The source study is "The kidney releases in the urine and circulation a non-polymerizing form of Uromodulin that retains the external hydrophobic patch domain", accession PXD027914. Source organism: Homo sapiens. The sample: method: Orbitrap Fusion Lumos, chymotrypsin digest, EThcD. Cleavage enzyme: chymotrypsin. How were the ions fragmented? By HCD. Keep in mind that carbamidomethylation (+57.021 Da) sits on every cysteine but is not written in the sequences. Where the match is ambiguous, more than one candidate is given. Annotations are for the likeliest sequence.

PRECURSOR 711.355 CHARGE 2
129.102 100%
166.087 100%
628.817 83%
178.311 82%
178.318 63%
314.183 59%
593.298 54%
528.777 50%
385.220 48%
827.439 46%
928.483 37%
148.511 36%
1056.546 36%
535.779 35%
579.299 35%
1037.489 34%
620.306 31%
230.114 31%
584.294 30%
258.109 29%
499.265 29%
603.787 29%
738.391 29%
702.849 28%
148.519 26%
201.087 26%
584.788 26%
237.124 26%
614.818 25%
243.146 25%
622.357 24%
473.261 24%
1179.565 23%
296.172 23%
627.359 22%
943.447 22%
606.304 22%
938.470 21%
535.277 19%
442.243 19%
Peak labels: 166.087 (y1); 237.124 (y2); 1037.489 (y9); 1179.565 (y11); 243.146 (b3); 314.183 (b4); 385.220 (b5); 499.265 (b6); 627.359 (b7); 827.439 (b9); 928.483 (b10); 1056.546 (b11); 528.777 (b11^2+); 593.298 (b12^2+); 628.817 (b13^2+); 296.172 (b4-H2O); 738.391 (b8-H2O); 584.294 (b12-H2O^2+); 584.788 (b12-NH3^2+); 620.306 (b13-NH3^2+); 702.849 (p-NH3^2+); 201.087 (int EA); 230.114 (int TQ); 258.109 (int QE)
Leading candidate: GGKAANKEATQEAF
Match confidence: 99%
Close rivals: none found
Mods: none
Calculated monoisotopic mass: 1420.6947 Da
Matched intensity: 61%
Backbone bonds with an ion: 10 of 13
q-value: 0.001
Protein match: Fructose-bisphosphate aldolase B (ALDOB, P05062)